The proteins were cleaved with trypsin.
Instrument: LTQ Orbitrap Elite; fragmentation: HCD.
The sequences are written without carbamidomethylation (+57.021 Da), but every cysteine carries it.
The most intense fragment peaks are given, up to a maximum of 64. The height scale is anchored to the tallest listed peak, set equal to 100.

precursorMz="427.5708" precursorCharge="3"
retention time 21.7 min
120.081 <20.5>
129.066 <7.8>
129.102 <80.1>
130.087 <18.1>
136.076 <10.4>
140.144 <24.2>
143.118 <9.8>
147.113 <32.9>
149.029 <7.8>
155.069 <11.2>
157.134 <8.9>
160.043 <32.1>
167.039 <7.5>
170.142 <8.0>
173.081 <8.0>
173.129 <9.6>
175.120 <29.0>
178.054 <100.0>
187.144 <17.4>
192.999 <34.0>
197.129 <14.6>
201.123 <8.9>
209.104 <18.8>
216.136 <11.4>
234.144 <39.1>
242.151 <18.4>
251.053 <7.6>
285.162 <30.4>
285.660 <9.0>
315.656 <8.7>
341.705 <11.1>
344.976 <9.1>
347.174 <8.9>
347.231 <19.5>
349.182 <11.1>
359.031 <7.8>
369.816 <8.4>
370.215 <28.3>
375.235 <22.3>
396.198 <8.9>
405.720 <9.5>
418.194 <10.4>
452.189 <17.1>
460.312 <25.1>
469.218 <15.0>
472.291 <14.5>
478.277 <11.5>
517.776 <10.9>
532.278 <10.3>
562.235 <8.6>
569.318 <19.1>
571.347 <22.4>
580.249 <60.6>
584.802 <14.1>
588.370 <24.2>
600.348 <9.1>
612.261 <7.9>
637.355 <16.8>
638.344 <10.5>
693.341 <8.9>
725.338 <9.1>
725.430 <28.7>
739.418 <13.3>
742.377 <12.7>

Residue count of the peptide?
Length: 12 residues.

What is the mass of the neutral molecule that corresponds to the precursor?
Using (m/z − 1.00728) × 3, the mass is 1279.691 Da.

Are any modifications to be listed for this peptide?
None.

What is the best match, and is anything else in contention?
AHGGEQIQIISK
Confidence: firm, 99%
Other possibilities: none

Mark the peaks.
129.102 -> y1-H2O+, 130.087 -> y1-NH3+, 147.113 -> y1+, 209.104 -> b2+, 216.136 -> y2-H2O+, 234.144 -> y2+, 347.174 -> b7++, 347.231 -> y3+, 452.189 -> b5+, 460.312 -> y4+, 562.235 -> b6-H2O+, 571.347 -> y5-NH3+, 580.249 -> b6+, 588.370 -> y5+, 693.341 -> b7+

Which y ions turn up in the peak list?
y1, y2, y3, y4 and y5.

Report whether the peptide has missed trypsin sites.
No, none.

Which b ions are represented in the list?
b2, b5, b6 and b7.